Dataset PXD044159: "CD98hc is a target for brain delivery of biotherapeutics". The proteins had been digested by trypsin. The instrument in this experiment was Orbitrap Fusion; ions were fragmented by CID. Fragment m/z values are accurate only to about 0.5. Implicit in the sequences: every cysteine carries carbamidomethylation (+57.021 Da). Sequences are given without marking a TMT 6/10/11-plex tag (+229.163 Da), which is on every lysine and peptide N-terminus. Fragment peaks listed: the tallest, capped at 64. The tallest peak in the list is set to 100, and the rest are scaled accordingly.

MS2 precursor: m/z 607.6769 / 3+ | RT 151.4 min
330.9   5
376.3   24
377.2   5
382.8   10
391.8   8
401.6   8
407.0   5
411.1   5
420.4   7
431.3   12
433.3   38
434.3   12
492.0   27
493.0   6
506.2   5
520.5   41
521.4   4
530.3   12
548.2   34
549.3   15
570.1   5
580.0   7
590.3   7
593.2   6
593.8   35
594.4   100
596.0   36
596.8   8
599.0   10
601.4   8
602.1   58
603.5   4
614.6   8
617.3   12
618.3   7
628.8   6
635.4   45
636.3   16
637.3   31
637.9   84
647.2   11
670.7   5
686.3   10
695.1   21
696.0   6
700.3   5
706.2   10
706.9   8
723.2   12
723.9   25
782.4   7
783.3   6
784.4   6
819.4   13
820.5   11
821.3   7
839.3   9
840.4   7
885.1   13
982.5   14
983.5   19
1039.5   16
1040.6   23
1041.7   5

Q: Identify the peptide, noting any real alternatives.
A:
- YLVTLYGFSDGK, 0.99

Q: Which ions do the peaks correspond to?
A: 376.3 y1+, 377.2 y1+ 13C, 391.8 y5++, 433.3 y2+, 434.3 y2+ 13C, 492.0 b6++, 506.2 b2+, 520.5 b7++, 530.3 y3-H2O+, 548.2 y3+, 549.3 y3+ 13C, 593.8 b8++, 617.3 y4-H2O+, 635.4 y4+, 636.3 y4+ 13C, 637.3 b9++, 695.1 b10++, 723.9 b11++, 782.4 y5+, 819.4 b5+, 839.3 y6+, 982.5 b6+, 1039.5 b7+

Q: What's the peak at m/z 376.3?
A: m/z 376.3, ion y1+, the last residue (K), charge 1+.

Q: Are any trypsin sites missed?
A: There are none.

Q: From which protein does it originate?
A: Tenascin-X (TNXB, P22105), residues 1945 to 1956.

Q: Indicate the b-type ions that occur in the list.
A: b2, b5, b6, b7, b8, b9, b10 and b11.